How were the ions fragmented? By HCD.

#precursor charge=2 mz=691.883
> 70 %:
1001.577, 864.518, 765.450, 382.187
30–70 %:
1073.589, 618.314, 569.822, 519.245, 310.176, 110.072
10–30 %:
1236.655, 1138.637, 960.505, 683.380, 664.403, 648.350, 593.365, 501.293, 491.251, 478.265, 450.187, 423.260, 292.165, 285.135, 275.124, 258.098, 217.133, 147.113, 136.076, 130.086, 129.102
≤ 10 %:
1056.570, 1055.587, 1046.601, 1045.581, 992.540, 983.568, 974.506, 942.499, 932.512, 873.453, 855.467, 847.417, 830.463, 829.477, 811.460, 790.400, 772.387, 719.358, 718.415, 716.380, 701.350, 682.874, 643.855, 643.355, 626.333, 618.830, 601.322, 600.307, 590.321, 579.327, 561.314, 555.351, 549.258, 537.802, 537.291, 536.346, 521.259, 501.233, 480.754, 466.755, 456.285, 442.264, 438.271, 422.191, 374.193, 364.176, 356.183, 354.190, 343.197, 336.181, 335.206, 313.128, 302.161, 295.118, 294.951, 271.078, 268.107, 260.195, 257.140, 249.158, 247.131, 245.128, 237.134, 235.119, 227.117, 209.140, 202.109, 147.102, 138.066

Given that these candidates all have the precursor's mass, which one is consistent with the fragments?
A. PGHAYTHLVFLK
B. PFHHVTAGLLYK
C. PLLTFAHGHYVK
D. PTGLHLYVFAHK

B, namely PFHHVTAGLLYK. Series b and y, matched ions: 5 for A, 25 for B, 5 for C and 5 for D.

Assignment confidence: 99%
Assignments:
y9: 1001.58
b3: 382.19
y8: 864.52
y7: 765.45
imm. H: 110.07
y2: 310.18
y10²⁺: 569.82
b5: 618.31
b4: 519.25
b10: 1073.59
y1: 147.11
int. HH: 275.12
b9: 960.51
y1-H2O: 129.10
a4: 491.25
y3: 423.26
y6: 664.40
imm. Y: 136.08
y5: 593.37
a2: 217.13
y10: 1138.64
b11: 1236.66
y1-NH3: 130.09
y9²⁺: 501.29
int. FH: 285.14
y2-H2O: 292.17
precursor-H2O²⁺ isotope: 683.38
b3-H2O: 364.18
b9²⁺: 480.75
b7: 790.40
b6: 719.36
precursor-H2O²⁺: 682.87
b2-H2O: 227.12
int. HV: 237.13
b8: 847.42
a5: 590.32
b2: 245.13
y11²⁺ isotope: 643.86
b5-H2O: 600.31
int. HHV: 374.19
a9: 932.51
int. HH-CO: 247.13
b11²⁺: 618.83
y4: 536.35
y11²⁺: 643.36
y9-H2O: 983.57
b7-H2O: 772.39
int. HV-CO: 209.14
b4-H2O: 501.23
b6-H2O: 701.35
int. FHH: 422.19
y10-NH3²⁺: 561.31
int. TAGL: 343.20
b9-H2O: 942.50
int. FHHV: 521.26
b10-H2O: 1055.59
int. FH-CO: 257.14
a3: 354.19